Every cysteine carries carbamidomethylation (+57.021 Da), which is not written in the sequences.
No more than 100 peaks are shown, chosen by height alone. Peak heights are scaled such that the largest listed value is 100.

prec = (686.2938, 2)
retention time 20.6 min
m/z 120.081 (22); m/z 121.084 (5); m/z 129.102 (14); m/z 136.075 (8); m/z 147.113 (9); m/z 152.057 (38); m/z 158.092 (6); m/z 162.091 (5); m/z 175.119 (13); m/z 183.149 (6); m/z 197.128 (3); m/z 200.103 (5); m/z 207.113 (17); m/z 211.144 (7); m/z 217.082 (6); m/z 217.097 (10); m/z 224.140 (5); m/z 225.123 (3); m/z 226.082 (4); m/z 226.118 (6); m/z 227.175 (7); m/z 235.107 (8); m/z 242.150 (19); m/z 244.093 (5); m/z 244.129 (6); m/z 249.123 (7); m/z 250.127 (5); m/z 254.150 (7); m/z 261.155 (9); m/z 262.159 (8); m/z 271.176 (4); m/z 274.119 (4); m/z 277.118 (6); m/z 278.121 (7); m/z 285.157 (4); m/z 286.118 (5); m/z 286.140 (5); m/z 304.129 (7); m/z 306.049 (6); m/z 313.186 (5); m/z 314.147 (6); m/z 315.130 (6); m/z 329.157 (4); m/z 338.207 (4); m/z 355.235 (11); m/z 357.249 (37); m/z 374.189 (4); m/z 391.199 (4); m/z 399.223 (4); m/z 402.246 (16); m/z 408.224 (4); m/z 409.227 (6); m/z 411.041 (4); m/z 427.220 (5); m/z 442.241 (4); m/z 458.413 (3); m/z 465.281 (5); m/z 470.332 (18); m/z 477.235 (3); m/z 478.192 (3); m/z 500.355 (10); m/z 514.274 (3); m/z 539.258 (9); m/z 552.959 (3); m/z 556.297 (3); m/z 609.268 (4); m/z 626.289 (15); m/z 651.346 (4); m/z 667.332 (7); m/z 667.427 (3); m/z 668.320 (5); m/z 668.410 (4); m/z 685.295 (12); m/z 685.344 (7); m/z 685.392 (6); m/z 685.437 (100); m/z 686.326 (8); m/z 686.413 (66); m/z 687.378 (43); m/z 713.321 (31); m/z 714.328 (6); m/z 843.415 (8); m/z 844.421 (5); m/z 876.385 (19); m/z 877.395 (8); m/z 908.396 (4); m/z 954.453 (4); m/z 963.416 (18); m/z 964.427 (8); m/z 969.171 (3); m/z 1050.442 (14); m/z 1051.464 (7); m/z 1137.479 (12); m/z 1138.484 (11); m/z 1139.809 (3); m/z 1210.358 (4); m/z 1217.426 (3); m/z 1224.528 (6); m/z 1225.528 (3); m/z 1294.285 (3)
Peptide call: FSSSSYSSSGYGR
Match confidence: secure
Other candidates: -
Mods: none
Elemental formula: C58H82N16O23
Calculated mass: 1370.5739 Da
Cleavages seen: 8 of 12
Organism: Homo sapiens
Neutral mass: 1370.573 Da
Identified fragments:
713.321: y7
120.081: imm(F)
876.385: y8
963.416: y9
207.113: a2
626.289: y6
1050.442: y10
175.119: y1
1137.479: y11
1138.484: y11 13C
217.097: b2-H2O
539.258: y5
235.107: b2
877.395: y8 13C
964.427: y9 13C
136.075: imm(Y)
304.129: b3-H2O
158.092: y1-NH3
714.328: y7 13C
121.084: imm(F) 13C
609.268: y6-NH3
478.192: b5-H2O

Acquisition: The sample was taken from Homo sapiens. Experimental condition: clinical group: histologically normal; time: adult; material: monocytes; extract: basic reversed-phase peptide fractionation; method: basic reversed-phase fractionation, LTQ Orbitrap Elite; fraction: 20. The experiment used HCD for fragmentation.